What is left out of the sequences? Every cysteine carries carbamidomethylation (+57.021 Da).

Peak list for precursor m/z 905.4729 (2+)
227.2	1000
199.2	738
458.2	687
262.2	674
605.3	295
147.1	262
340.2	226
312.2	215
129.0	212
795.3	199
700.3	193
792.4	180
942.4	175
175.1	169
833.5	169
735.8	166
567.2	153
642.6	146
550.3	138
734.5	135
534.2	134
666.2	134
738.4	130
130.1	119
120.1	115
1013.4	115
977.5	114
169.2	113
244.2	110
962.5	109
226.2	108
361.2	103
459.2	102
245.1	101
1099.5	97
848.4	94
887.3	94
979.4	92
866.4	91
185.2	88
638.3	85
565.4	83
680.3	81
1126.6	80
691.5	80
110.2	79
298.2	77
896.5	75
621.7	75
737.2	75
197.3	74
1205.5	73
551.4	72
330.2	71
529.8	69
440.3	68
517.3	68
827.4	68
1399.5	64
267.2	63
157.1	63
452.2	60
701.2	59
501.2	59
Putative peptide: LLLANGEHEVEFPVDK
Chance of being right: 0.99
Other candidates: -
Modifications: none
Calculated monoisotopic mass: 1808.9309 Da
Error: +0.2 ppm
Intensity explained: 66%
Bond coverage: 12 of 15
Measured neutral mass: 1808.931 Da
Interpreted peaks: 110.2 imm H, 120.1 imm F, 129.0 y1-18, 147.1 y1, 199.2 a2, 227.2 b2, 244.2 y2-18, 262.2 y2, 312.2 a3, 340.2 b3, 361.2 y3, 440.3 y4-18, 458.2 y4, 459.2 y4 isotope, 550.3 y9(2+), 565.4 b6-17, 605.3 y5, 691.5 y12-18(2+), 700.3 y12(2+), 734.5 y6, 735.8 y13(2+), 792.4 y14(2+), 833.5 y7, 848.4 b8, 896.5 prec-18(2+), 962.5 y8, 977.5 b9, 1099.5 y9, 1205.5 b11, 1399.5 y12

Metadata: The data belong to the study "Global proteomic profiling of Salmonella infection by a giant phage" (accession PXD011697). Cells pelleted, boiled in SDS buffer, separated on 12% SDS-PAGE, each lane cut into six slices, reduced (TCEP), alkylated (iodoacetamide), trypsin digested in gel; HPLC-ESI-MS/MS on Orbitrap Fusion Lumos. Cleaved with trypsin. The instrument was Orbitrap Fusion Lumos. MS2 resolution: low (0.5 m/z tolerance).